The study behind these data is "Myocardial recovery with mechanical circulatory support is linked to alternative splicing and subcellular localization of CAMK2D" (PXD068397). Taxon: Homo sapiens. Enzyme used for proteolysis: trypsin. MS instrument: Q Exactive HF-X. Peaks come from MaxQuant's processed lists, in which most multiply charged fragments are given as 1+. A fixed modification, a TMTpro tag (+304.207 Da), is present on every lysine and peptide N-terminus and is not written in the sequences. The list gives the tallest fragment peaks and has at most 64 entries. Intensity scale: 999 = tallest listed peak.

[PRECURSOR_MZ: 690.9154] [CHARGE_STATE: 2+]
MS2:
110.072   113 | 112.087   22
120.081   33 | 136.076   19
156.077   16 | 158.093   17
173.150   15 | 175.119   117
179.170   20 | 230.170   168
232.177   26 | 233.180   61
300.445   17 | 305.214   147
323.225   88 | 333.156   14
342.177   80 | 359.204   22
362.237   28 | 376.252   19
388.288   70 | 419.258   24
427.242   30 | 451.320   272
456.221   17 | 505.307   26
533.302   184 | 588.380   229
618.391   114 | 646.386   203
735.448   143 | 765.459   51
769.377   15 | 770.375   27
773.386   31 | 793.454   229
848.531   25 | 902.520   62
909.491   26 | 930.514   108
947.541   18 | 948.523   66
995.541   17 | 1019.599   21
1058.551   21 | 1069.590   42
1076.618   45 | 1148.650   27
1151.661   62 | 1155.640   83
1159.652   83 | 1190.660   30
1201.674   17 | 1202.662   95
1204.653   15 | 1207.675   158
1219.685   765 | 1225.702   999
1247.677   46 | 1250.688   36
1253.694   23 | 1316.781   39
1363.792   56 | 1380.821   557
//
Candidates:
- GGNIFHK: 99%
Mods: only the fixed ones
Elemental formula: C51[13C]14H103N13[15N]4O15
Calculated mass: 1379.8171 Da
Error: -0.6 ppm
Matched intensity: 41%
Backbone bonds with an ion: 6 of 6
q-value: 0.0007
Taxon: Homo sapiens
Order taken from the database: none
Peaks accounted for:
- 1380.82: parent
- 451.32: y1
- 793.45: b5
- 588.38: y2
- 646.39: b4
- 533.30: b3
- 305.21: tag ion
- 735.45: y3
- 618.39: a4
- 110.07: H immonium
- 930.51: b6
- 902.52: a6
- 765.46: a5
- 120.08: F immonium
- 362.24: b1
- 505.31: a3
- 848.53: y4
- 419.26: b2
- 1019.60: y6